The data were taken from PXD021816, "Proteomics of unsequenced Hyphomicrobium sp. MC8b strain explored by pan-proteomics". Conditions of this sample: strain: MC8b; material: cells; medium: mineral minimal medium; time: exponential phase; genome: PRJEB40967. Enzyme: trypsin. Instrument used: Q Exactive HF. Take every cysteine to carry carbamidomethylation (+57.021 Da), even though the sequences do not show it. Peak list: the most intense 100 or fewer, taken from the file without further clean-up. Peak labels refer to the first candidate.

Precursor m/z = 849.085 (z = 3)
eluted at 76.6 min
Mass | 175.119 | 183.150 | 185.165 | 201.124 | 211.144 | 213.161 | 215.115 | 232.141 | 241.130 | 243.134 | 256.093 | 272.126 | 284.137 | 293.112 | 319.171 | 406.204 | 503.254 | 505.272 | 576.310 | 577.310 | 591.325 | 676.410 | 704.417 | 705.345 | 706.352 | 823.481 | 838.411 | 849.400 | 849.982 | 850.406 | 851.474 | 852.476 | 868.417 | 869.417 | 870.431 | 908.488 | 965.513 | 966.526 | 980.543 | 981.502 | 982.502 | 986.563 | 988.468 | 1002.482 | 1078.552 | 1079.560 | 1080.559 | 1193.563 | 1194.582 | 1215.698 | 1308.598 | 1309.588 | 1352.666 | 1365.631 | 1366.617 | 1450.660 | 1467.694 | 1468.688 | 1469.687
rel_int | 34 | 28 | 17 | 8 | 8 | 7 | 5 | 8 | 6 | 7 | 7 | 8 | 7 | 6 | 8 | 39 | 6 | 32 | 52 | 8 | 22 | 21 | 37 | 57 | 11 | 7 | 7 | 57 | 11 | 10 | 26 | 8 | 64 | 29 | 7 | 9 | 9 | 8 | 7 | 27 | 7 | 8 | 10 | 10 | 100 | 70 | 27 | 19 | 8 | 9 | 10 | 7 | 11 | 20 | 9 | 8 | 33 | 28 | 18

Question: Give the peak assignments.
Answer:
ion	m/z
y_1	175.119
y_2	232.141
y_3	319.171
y_4	406.204
y_5	505.272
y_6	576.310
y_7	705.345
y_8	868.417
y_9	981.502
y_10	1078.552
y_11	1193.563
y_12	1308.598
y_13	1365.631
b_5	591.325
b_6	704.417
b_7	851.474
b_8	908.488
b_9	965.513
b_13	1352.666
b_14	1467.694
y_2-NH3	215.115
b_2-NH3	241.130
b_4-NH3	503.254
b_14-NH3	1450.660
a_6	676.410
a_7	823.481
internal-PL-CO	183.150
internal-PL	211.144
internal-YE	293.112
y_6 isotope	577.310
y_7 isotope	706.352
b_7 isotope	852.476
y_8 isotope	869.417
y_9 isotope	982.502
y_10 isotope	1079.560
y_10 2nd isotope	1080.559
b_14 isotope	1468.688
b_14 2nd isotope	1469.687

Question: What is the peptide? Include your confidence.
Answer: TRYVALFGGNTGDDPLYEAVSSGR [99%]

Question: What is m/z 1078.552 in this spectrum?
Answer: That peak, m/z 1078.552, is y_10: the last 10 residues (PLYEAVSSGR), charge 1+.